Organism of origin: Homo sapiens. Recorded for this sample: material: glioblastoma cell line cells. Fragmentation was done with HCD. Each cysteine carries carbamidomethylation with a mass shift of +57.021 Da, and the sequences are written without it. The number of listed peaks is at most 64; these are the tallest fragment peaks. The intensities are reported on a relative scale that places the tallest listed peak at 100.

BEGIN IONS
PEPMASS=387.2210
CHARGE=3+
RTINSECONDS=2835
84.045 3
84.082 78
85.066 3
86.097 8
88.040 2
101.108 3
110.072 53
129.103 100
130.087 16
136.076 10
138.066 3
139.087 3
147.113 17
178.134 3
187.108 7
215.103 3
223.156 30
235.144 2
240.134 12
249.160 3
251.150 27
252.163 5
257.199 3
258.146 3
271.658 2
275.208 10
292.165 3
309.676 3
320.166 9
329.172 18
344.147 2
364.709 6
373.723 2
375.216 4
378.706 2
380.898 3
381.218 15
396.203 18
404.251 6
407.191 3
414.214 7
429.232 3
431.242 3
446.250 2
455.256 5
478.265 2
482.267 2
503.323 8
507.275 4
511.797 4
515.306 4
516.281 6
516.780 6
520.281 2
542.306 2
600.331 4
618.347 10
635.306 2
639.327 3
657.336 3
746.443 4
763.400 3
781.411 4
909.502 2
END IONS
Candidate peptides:
1) HIYKDVEKK (confidence 0.99)
PTMs: none | Theoretical neutral mass: 1158.6397 Da | Error: +1.3 ppm | Backbone bonds with an ion: 8 of 8
Assignments: imm. E-H2O (84.045), imm. K-NH3 (84.082), imm. L/I (86.097), imm. D (88.040), imm. K (101.108), imm. H (110.072), y1-H2O (129.103), y1-NH3 (130.087), imm. Y (136.076), y1 (147.113), DV-CO internal (187.108), DV internal (215.103), a2 (223.156), EK-H2O internal (240.134), b2 (251.150), y4++ (252.163), y2-H2O (257.199), EK internal (258.146), b4++ (271.658), y2 (275.208), YK internal (292.165), y5++ (309.676), b5-H2O++ (320.166), b5++ (329.172), DVE internal (344.147), y6++ (373.723), b6++ (378.706), precursor-H2O+++ (381.218), b3-H2O (396.203), y3 (404.251), YKD internal (407.191), b3 (414.214), y7-H2O++ (446.250), y7++ (455.256), y4 (503.323), b8++ (507.275), y8++ (511.797), IYKD internal (520.281), b4 (542.306), y5-H2O (600.331), y5 (618.347), b5-H2O (639.327), b5 (657.336), y6 (746.443), y7 (909.502)